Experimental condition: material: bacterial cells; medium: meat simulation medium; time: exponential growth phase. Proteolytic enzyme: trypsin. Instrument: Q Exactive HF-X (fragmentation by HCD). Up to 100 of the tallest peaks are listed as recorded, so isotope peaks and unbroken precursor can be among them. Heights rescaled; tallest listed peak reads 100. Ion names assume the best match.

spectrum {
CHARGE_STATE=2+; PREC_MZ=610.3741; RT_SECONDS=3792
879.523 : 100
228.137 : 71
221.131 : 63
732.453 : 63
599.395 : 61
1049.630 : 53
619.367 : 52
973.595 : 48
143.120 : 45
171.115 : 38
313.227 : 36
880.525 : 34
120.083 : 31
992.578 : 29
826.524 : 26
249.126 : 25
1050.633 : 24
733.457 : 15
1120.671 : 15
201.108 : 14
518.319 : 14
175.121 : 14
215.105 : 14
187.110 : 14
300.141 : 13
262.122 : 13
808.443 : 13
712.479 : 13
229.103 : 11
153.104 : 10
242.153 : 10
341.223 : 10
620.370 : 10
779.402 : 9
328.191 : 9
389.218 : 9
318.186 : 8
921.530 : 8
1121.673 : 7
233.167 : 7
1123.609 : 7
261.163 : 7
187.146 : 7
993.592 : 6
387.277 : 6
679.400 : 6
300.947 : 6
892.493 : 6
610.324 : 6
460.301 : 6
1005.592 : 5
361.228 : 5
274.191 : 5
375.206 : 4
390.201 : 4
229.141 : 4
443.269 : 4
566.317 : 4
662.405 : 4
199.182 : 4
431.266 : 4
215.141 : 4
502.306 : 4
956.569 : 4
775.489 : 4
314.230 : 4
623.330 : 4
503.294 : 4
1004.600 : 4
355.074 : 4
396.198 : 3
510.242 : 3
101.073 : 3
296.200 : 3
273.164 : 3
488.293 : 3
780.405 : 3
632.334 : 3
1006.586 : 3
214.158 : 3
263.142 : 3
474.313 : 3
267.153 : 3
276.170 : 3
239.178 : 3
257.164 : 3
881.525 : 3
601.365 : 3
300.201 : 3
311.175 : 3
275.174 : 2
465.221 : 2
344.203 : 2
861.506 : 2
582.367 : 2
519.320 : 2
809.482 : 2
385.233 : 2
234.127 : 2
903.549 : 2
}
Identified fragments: 175.121 (y1); 274.191 (y2); 387.277 (y3); 518.319 (y4); 619.367 (y5); 732.453 (y6); 879.523 (y7); 1049.630 (y9); 1120.671 (y10); 171.115 (b2); 228.137 (b3); 341.223 (b4); 488.293 (b5); 257.164 (y2-NH3); 861.506 (y7-H2O); 153.104 (b2-H2O); 143.120 (a2); 313.227 (a4); 460.301 (a5); 601.365 (prec-H2O++); 187.146 (LT-CO internal); 215.141 (LT internal); 233.167 (LF-CO internal); 242.153 (AGL internal); 261.163 (LF internal); 318.186 (GLF internal); 344.203 (MIV internal); 120.083 (imm(F)); 229.141 (b3 isotope); 314.230 (a4 isotope); 519.320 (y4 isotope); 620.370 (y5 isotope); 733.457 (y6 isotope); 880.525 (y7 isotope); 881.525 (y7 2nd isotope); 1050.633 (y9 isotope); 1121.673 (y10 isotope)
Best candidate: VAGLFLTMIVR (confidence 0.99)
PTMs: none; Theoretical neutral mass: 1218.7159 Da; Intensity explained: 57%; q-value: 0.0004; Observed mass: 1218.734 Da; Peptide ends: one end was not made by the enzyme; Residues the ladder does not order: none